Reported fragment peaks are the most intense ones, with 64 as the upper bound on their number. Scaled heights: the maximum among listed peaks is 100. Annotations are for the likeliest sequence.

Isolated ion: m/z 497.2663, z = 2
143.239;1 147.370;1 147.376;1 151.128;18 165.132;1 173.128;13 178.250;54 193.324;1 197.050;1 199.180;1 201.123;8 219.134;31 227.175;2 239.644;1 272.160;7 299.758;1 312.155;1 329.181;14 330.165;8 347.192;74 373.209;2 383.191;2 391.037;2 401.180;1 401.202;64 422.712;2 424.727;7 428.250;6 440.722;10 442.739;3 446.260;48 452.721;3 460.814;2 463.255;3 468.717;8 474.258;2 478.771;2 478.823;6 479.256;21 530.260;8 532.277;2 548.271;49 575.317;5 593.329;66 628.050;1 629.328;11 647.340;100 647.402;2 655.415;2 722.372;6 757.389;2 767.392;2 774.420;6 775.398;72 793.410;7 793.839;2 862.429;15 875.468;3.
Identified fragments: 173.13 (a2), 201.12 (b2), 219.13 (y2), 272.16 (b3), 329.18 (y3-H2O), 330.17 (y3-NH3), 347.19 (y3), 373.21 (a4), 383.19 (b4-H2O), 401.20 (b4), 428.25 (y4-H2O), 446.26 (y4), 530.26 (b5-H2O), 548.27 (b5), 575.32 (y5-H2O), 593.33 (y5), 629.33 (b6-H2O), 647.34 (b6), 722.37 (y6), 757.39 (b7-H2O), 775.40 (b7), 793.41 (y7), 862.43 (b8)
What it could be:
1. SLAEFVQSL (0.99)
Mods: none
Chemical formula: C45H72N10O15
Theoretical neutral mass: 992.5179 Da
Bond coverage: 7 of 8
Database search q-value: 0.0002
Protein match: Ubiquitin carboxyl-terminal hydrolase 7 (USP7, Q93009)
Taxon: Homo sapiens
Precursor neutral mass: 992.518 Da
Residues whose order the peaks leave open: S1-L2

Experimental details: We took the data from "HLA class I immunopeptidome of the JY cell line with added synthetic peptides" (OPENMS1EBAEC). The sample derives from Homo sapiens. No digest: the peptides were measured without adding a protease. Spectra were acquired by CID fragmentation.